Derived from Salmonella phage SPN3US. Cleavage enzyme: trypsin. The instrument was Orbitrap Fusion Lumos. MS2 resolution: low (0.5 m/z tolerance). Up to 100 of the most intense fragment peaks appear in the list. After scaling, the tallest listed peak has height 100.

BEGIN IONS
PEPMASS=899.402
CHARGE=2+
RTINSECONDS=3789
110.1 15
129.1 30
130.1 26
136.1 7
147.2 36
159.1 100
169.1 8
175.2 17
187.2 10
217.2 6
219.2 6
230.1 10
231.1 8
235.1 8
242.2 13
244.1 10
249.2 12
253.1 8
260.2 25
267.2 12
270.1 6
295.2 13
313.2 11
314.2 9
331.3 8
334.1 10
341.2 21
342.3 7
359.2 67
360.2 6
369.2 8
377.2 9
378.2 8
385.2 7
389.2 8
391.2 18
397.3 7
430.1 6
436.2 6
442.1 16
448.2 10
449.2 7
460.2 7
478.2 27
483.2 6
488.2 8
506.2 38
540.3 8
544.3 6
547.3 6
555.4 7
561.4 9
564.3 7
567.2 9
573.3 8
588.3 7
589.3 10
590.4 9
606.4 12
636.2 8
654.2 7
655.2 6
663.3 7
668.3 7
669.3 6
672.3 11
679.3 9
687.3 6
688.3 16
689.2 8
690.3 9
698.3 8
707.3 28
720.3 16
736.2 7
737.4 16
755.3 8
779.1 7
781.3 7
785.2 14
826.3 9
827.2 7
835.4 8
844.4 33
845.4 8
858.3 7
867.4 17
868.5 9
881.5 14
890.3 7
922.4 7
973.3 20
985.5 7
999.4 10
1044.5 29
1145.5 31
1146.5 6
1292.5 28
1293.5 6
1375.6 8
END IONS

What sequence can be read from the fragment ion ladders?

A precursor at m/z 899.402 with charge 2+ means a neutral mass of 1796.789 Da.

Take water plus a proton (19.018) as the start and read the y series from the C-terminus:
y1 147.2: +128.2 = K/Q
y2 260.2: +113.0 = L/I
y3 391.2: +131.0 = M
y5 606.4: +215.2 = a mass that would fit K/Q + S, or N + T
y6 707.3: +100.9 = T
y7 844.4: +137.1 = H
y8 973.3: +128.9 = E
y9 1044.5: +71.2 = A
y10 1145.5: +101.0 = T
From the last y ion to the whole peptide (MH+): 652.3 = a gap, not read here

Take a proton (1.007) as the start and read the b series from the N-terminus:
b? 359.2: +358.2 = a gap, not read here
b? 506.2: +147.0 = a mass that would fit F, or M(+15.99)

Given the precursor mass, the b ion at 506.2 and the y ion at 1145.5 break bonds that are 147.1 apart: F

Putting the steps together: <gap 358.2><gap 147.0>FTAEHT<gap 215.2>ML(K/Q). This is not a full sequence. Leu and Ile weigh the same, so both are written L.

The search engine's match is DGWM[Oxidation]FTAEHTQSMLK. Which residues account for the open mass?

DGW weighs 358.128, for the gap of 358.2.
M[Oxidation] weighs 147.035, for the gap of 147.0.
QS weighs 215.091, for the gap of 215.2.
Whole peptide: calculated 1796.786 Da, measured 1796.789.

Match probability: 0.99
Interpreted peaks: 147.2 y1+; 260.2 y2+; 391.2 y3+; 606.4 y5+; 707.3 y6+; 844.4 y7+; 973.3 y8+; 1044.5 y9+; 1145.5 y10+; 573.3 y10++; 720.3 y12++; 359.2 b3+; 506.2 b4+; 129.1 y1-H2O+; 242.2 y2-H2O+; 460.2 y4-H2O+; 588.3 y5-H2O+; 589.3 y5-NH3+; 341.2 b3-H2O+; 488.2 b4-H2O+; 736.2 b6-H2O+; 478.2 y4+ or a4+; 826.3 b14++ or y7-H2O+; 1292.5 y11+ or a11+; 110.1 imm. H; 159.1 imm. W; 360.2 b3+ 13C; 845.4 y7+ 13C; 1146.5 y10+ 13C